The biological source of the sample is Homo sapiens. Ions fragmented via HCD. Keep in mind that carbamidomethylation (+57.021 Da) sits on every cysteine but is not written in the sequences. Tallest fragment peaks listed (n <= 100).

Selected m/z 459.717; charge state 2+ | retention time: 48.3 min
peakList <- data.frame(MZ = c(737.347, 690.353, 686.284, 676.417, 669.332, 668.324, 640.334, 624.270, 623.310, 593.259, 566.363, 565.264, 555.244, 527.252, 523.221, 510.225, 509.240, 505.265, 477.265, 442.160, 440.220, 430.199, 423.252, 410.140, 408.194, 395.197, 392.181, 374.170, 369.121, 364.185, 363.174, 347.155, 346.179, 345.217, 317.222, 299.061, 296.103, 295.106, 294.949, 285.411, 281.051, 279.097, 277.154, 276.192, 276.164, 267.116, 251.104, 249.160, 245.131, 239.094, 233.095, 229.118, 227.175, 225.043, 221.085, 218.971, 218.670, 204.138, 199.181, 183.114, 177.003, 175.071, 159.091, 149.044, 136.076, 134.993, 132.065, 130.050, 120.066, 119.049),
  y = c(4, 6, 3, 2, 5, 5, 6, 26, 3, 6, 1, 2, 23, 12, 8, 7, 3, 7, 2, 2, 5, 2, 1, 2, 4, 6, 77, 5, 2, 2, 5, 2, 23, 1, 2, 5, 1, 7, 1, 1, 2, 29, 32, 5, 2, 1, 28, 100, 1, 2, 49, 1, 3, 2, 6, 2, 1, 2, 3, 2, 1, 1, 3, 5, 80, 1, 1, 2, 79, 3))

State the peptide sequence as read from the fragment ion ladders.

The neutral mass is 917.419 Da for the 2+ precursor at m/z 459.717.

Series: y; read from: C-terminus; start: water plus a proton (19.018):
y1 120.066: +101.048 = T
y2 251.104: +131.038 = M
y3 364.185: +113.081 = L/I
y4 527.252: +163.067 = Y
From: last y ion; to: whole peptide (MH+); difference: 391.17 = residues not identified by this step

Beginning at a proton (1.007), read the b ions from the N-terminus:
b2 277.154: +276.147 = possibly L/I + Y
b3 392.181: +115.027 = D
b4 555.244: +163.063 = Y
b5 668.324: +113.080 = L/I
Step from the final b ion to the whole peptide (MH+ - H2O): 232.09 = possibly M + T

These steps get as far as <gap 276.147>DYLMT, leaving the gaps open. Read L as L or I.

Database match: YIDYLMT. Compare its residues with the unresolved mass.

YI weighs 276.147, for the gap of 276.147.
Peptide mass: 917.420 Da (calculated).

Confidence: 95%
Fragment assignments: 249.160 (a2), 136.076 (imm. Y), 120.066 (y1), 392.181 (b3), 233.095 (y2-H2O), 277.154 (b2), 279.097 (internal-DY), 251.104 (y2), 624.270 (y5-H2O), 555.244 (b4), 346.179 (y3-H2O), 527.252 (y4), 523.221 (internal-DYLM), 505.265 (internal-IDYL), 640.334 (a5), 668.324 (b5), 374.170 (b3-H2O), 408.194 (internal-YLM), 737.347 (y6-H2O), 509.240 (y4-H2O), 364.185 (y3), 245.131 (internal-LM), 229.118 (internal-ID)